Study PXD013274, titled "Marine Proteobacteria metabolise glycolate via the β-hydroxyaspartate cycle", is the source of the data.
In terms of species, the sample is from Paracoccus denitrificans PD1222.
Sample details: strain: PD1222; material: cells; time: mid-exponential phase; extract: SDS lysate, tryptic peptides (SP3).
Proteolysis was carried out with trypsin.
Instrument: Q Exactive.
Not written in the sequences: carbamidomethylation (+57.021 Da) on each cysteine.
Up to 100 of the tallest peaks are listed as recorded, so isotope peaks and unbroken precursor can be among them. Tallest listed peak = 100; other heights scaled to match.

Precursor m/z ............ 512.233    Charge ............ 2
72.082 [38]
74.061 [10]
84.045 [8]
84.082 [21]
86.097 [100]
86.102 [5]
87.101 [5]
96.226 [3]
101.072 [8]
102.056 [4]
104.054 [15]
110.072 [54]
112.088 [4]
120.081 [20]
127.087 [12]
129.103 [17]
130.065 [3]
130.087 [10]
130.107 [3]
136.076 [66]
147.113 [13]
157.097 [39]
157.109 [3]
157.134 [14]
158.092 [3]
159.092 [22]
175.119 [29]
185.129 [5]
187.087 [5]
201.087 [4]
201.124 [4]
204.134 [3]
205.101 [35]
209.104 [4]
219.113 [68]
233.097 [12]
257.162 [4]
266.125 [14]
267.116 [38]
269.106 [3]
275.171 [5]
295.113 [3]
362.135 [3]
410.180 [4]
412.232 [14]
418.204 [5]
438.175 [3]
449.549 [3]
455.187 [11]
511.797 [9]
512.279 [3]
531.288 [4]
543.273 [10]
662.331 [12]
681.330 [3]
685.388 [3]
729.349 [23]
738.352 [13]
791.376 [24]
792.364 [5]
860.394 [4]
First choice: YMWMHQK
Match probability: 0.99
Other contenders: n/a
PTMs: none
Molecular formula: C47H66N12O10S2
Calculated mass: 1022.4466 Da
Protein: Crotonyl-CoA reductase (Pden_3873, A1B8U5)
Peak assignments: 136.08 is immonium Y; 110.07 is immonium H; 267.12 is a2; 729.35 is y5; 159.09 is immonium W; 84.08 is immonium K-NH3; 129.10 is y1-H2O; 104.05 is immonium M; 412.23 is y3; 147.11 is y1; 455.19 is WMH internal; 543.27 is y4; 130.09 is y1-NH3; 84.05 is immonium Q-NH3; 101.07 is immonium Q; 275.17 is y2; 860.39 is y6; 257.16 is y2-H2O; 295.11 is b2; 130.11 is y1-H2O 13C